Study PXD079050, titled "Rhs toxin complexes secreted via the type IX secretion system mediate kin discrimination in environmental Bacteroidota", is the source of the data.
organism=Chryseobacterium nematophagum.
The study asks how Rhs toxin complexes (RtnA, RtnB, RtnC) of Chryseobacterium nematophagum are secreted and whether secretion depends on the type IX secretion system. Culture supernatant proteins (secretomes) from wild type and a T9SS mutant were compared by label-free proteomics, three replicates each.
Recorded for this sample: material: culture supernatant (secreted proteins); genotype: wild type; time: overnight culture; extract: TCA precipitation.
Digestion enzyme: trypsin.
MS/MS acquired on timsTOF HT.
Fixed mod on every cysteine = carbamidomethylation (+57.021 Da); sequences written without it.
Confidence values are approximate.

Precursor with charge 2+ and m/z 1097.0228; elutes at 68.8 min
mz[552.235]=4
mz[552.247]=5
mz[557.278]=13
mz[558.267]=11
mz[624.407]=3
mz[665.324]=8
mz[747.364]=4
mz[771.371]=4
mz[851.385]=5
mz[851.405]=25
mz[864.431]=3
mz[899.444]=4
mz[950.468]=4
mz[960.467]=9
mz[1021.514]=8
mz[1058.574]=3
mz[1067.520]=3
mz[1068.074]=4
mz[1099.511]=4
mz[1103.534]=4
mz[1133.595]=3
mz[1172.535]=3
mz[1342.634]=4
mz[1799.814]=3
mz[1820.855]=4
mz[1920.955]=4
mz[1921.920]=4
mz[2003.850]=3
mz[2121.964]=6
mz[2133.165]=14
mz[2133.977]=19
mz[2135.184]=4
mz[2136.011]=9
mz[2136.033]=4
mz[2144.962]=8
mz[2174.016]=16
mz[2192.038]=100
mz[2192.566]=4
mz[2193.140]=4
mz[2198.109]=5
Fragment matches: 552.247 y4, 665.324 y5 +I, 851.405 y6 +W, 950.468 y7 +V, 1021.514 y8 +A, 1820.855 y16, 960.467 y17^2 +V, 1172.535 b11, 1342.634 b13 +AV
Proposed peptide: SWVGSQNNEGIAVWIDFDR
How sure: 90%
Close rivals: none
Monoisotopic mass: 2192.0287 Da
Mass error: +1.1 ppm
Cleavages seen: 7 of 18
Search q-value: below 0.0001
Precursor neutral mass: 2192.031 Da
Stretches of unproven order: S1-W2, G4-I11, D16-R19